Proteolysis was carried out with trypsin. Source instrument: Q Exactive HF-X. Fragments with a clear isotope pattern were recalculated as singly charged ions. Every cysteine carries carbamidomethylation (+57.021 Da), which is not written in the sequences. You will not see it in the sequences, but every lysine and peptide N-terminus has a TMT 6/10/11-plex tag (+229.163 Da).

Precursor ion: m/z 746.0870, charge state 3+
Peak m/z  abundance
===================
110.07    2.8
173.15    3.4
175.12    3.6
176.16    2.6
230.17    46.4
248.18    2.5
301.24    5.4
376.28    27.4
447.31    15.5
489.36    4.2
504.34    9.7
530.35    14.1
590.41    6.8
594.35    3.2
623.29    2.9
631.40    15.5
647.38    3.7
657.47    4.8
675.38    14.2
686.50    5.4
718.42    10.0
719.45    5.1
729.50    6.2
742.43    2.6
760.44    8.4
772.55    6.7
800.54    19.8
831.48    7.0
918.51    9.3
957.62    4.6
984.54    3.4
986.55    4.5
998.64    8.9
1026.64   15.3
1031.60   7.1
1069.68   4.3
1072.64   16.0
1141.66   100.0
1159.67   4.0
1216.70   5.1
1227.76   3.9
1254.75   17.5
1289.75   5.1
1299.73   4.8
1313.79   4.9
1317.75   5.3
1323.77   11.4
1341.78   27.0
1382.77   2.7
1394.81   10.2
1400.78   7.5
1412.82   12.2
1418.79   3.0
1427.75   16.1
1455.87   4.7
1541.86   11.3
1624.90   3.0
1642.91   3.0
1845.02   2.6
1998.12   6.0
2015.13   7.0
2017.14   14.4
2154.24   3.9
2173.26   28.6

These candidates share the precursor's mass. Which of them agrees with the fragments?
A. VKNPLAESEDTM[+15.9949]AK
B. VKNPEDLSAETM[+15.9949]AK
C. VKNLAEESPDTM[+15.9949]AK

Candidate B. b and y ions that find a matching peak: 7 for A, 12 for B and 7 for C.

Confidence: 0.99
Ion assignments:
230.17,intact tag
301.24,a1+
376.28,y1+
447.31,y2+
530.35,y3-CH4SO+
594.35,y3+
631.40,y4-CH4SO+
686.50,b2+
760.44,y5-CH4SO+
772.55,a3+
800.54,b3+
831.48,y6-CH4SO+
918.51,y7-CH4SO+
998.64,a5+
1026.64,b5+
1031.60,y8-CH4SO+
1141.66,b6+
1254.75,b7+
1313.79,a8+
1323.77,b8-H2O+
1341.78,b8+
1394.81,b9-H2O+
1412.82,b9+
1541.86,b10+
1624.90,b11-H2O+
1642.91,b11+